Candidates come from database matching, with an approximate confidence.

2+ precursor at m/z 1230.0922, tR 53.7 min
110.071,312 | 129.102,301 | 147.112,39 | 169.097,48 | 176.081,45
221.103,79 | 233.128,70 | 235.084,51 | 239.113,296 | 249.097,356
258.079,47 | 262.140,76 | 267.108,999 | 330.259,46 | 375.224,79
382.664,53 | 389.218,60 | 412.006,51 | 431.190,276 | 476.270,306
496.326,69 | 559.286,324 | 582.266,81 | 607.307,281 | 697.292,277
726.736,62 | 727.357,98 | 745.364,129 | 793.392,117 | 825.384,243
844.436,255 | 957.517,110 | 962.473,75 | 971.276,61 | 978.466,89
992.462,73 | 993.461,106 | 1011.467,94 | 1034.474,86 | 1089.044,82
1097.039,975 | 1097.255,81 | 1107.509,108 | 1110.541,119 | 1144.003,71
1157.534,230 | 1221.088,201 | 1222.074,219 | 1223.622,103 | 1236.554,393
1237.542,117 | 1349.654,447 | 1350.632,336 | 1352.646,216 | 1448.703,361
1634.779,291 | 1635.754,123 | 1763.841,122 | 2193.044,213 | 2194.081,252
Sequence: HEPAFDKWVIEEANWMTLDK (0.99)
Chemical formula: C113H163N27O33S
Calculated mass: 2458.1627 Da
Share of listed intensity explained: 75%
Neutral mass: 2458.170 Da
Stretches of unproven order: H1-E2, P3-F5, A13-N14
Fragment matches: 147.112 -> y1+, 262.140 -> y2+, 375.224 -> y3+, 476.270 -> y4+, 607.307 -> y5+, 793.392 -> y6+, 978.466 -> y8+, 1107.509 -> y9+, 1236.554 -> y10+, 1349.654 -> y11+, 1448.703 -> y12+, 1634.779 -> y13+, 2193.044 -> y18+, 1097.039 -> y18++, 267.108 -> b2+, 582.266 -> b5+, 697.292 -> b6+, 825.384 -> b7+, 1011.467 -> b8+, 1110.541 -> b9+, 1223.622 -> b10+, 1352.646 -> b11+, 992.462 -> b16++, 129.102 -> y1-H2O+, 249.097 -> b2-H2O+, 993.461 -> b8-H2O+, 1034.474 -> b17-NH3++, 239.113 -> a2+, 1221.088 -> prec-H2O++, 169.097 -> int PA, 431.190 -> int PAFD, 559.286 -> int PAFDK, 745.364 -> int PAFDKW, 110.071 -> imm. H

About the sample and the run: Species sampled: Homo sapiens. Protease for the digest: trypsin. Note that fragmentation was by HCD.